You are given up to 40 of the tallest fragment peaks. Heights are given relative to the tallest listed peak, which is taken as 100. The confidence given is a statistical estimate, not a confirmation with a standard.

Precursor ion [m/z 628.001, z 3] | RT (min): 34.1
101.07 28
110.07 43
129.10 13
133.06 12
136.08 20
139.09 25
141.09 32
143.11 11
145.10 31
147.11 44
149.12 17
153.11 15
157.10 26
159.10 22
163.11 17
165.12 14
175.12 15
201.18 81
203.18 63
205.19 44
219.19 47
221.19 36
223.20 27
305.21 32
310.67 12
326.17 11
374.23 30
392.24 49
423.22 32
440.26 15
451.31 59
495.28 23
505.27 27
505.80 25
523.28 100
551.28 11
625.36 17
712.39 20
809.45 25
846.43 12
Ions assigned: {"451.31": "y1", "625.36": "y2", "712.39": "y3", "809.45": "y4", "392.24": "b1", "523.28": "b2", "505.27": "b2-H2O", "495.28": "a2", "423.22": "int PPLD", "101.07": "Imm-Q", "305.21": "cleaved tag"}
Best hit: [+304.2054]-SMPPLDQPSC[+71.0371]K[+304.2054] (90%)
Share of listed intensity explained: 35%
Bonds covered: 6 of 10
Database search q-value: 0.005
Neutral mass: 1880.981 Da
Residues the ladder does not order: P3-Q7

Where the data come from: The origin of the sample is Capra hircus. Conditions of this sample: strain: Anhui white goat; material: ovary; itraq mix: prepubertal and pubertal ovaries. The proteins had been digested by trypsin. The instrument in this experiment was Q Exactive HF.